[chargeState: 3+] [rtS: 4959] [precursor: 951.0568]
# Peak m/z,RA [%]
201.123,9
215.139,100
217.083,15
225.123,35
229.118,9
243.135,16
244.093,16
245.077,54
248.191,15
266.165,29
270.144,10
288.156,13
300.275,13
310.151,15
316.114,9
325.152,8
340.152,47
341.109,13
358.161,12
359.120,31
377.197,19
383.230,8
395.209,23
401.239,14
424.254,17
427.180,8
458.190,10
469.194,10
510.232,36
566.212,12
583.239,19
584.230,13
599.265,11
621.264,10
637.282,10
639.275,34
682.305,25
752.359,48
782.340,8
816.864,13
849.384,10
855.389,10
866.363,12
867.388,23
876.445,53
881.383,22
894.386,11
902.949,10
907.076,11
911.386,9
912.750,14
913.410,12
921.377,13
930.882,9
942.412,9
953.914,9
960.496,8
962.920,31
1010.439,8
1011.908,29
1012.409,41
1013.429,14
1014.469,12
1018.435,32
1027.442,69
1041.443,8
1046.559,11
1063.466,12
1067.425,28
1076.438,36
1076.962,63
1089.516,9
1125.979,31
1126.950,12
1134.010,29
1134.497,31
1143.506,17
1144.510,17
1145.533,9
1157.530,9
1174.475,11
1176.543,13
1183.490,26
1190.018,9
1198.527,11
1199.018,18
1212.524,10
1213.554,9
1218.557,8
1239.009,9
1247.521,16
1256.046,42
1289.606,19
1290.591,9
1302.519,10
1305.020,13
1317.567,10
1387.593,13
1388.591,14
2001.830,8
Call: ELDENVEYEER[Label:13C(6)]ES[Phospho]EFDIEDEDK[Label:2H(4)] [near certain, 99%]
Modifications: a heavy SILAC label on R11, phosphorylation on S13 and a SILAC label on K22
Cleavages seen: 13 of 21
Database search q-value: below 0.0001
Protein: Retinoblastoma-binding protein 5 (RBBP5, Q15291)
Observed mass: 2850.149 Da
Peak labels: y2 at 266.165, y3 at 395.209, y4 at 510.232, y5 at 639.275, y6 at 752.359, y7 at 867.388, y8 at 1014.469, y9 at 1143.506, y15 2+ at 1011.908, y16 2+ at 1076.438, y17 2+ at 1125.979, y19 2+ at 1247.521, y20 2+ at 1305.020, b2 at 243.135, b3 at 358.161, y3-H2O at 377.197, y5-H2O at 621.264, y7-H2O at 849.384, y10-H3PO4 at 1212.524, y13-H3PO4 2+ at 816.864, y14-H3PO4 2+ at 881.383, y14-H2O 2+ at 921.377, y15-H3PO4 2+ at 962.920, y16-H3PO4 2+ at 1027.442, y16-H2O 2+ at 1067.425, y17-H3PO4 2+ at 1076.962, y18-H3PO4 2+ at 1134.010, y18-NH3 2+ at 1174.475, y19-H3PO4 2+ at 1198.527, y19-NH3 2+ at 1239.009, y20-H3PO4 2+ at 1256.046, b2-H2O at 225.123, b3-H2O at 340.152, b4-H2O at 469.194, b5-H2O at 583.239, b5-NH3 at 584.230, b6-H2O at 682.305, b16-H3PO4 at 2001.830, a2 at 215.139, internal LD-CO at 201.123, internal DE-CO at 217.083, internal LD at 229.118, internal EN at 244.093, internal DE at 245.077, internal DEN-H2O at 341.109, internal DEN at 359.120, internal DENV at 458.190, y15 2+ isotope at 1012.409, y9 isotope at 1144.510, y19-H3PO4 2+ isotope at 1199.018

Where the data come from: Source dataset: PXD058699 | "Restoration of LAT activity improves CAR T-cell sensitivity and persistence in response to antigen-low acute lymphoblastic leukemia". Source species: Homo sapiens. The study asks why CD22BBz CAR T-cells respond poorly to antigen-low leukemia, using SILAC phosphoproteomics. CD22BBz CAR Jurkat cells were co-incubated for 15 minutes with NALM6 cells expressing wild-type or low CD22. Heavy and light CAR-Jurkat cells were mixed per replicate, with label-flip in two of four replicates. Recorded for this sample: strain: Jurkat (CD22BBz CAR clone) co-incubated with NALM6; material: cells; time: 15 min co-incubation; extract: phosphopeptides (TiO2 and Fe-NTA enrichment); fraction: high pH fraction 5. The protease used was trypsin. Recorded with HCD fragmentation (instrument: Q Exactive HF-X).